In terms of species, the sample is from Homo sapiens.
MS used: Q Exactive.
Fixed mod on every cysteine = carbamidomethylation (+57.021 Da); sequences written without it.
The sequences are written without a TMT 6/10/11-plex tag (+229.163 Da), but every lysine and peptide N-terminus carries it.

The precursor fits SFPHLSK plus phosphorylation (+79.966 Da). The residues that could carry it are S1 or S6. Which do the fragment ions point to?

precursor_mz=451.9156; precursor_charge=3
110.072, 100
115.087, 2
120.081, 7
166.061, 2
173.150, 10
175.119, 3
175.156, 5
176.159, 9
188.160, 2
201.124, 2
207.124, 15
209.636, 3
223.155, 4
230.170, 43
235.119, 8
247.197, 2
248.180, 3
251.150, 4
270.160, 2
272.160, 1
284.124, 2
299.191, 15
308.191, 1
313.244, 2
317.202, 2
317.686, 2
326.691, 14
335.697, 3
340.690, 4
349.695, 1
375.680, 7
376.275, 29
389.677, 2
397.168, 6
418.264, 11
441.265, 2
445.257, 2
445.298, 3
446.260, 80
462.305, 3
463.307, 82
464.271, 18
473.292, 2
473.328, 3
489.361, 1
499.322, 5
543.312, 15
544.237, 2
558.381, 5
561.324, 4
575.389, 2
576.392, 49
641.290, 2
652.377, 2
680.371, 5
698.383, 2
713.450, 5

The evidence from b1 at 397.168, y2 at 463.307 and y3 at 576.392 fits S1 and not S6. The site of modification is S1; the peptide is S(ph)FPHLSK.

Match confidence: very strong, 99%
What each peak is:
  110.072 immonium H
  463.307 y2
  446.260 b2-H3PO4
  576.392 y3
  230.170 tag ion
  376.275 y1
  207.124 internal PH-CO
  543.312 b3-H3PO4
  235.119 internal PH
  120.081 immonium F
  397.168 b1
  680.371 b4-H3PO4
  558.381 y3-H2O
  713.450 y4
  340.690 b4-H3PO4 2+
  251.150 internal HL
  223.155 y2-H2O 2+
  445.298 y2-H2O
  544.237 b2
  641.290 b3
  389.677 b4 2+
  201.124 internal LS